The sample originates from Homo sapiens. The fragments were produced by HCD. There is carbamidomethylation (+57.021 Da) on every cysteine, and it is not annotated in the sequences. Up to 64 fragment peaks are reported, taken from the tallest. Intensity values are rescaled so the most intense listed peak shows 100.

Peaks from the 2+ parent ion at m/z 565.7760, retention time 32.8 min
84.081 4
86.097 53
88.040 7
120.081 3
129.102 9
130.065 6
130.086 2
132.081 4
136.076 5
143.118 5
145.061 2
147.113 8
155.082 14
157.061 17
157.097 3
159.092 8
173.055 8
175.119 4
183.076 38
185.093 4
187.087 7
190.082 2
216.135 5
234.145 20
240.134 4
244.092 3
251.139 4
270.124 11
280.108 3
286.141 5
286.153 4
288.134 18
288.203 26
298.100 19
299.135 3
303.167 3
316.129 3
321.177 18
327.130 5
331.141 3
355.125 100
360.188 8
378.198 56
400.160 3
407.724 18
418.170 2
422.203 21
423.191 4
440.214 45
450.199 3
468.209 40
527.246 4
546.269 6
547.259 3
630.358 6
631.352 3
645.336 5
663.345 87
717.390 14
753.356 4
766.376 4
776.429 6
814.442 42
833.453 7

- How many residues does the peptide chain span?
  11 residues in total.

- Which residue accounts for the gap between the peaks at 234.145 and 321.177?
  A difference of 87.032 is observed; it matches serine (S), residue mass 87.032.

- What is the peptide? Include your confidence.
  (pyro)-QADGLVWGSSK, probability 0.99

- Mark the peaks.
  84.081 -> imm(K-NH3); 86.097 -> imm(L/I); 88.040 -> imm(D); 129.102 -> y1-H2O; 130.086 -> y1-NH3; 145.061 -> internal GS; 147.113 -> y1; 155.082 -> a2; 159.092 -> imm(W); 173.055 -> internal DG; 183.076 -> b2; 216.135 -> y2-H2O; 234.145 -> y2; 244.092 -> internal ADG; 286.141 -> internal DGL; 286.153 -> internal VW; 298.100 -> b3; 303.167 -> y3-H2O; 321.177 -> y3; 327.130 -> a4; 331.141 -> internal WGS; 355.125 -> b4; 360.188 -> y4-H2O; 378.198 -> y4; 418.170 -> internal WGSS; 440.214 -> a5; 450.199 -> b5-H2O; 468.209 -> b5; 546.269 -> y5-H2O; 645.336 -> y6-H2O; 663.345 -> y6; 753.356 -> b7; 776.429 -> y7; 833.453 -> y8

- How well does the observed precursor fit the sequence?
  The error is -2.6 ppm relative to the theoretical m/z of 565.7775.

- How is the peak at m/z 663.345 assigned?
  m/z 663.345 corresponds to y6, i.e. the last 6 residues (VWGSSK), charge 1+.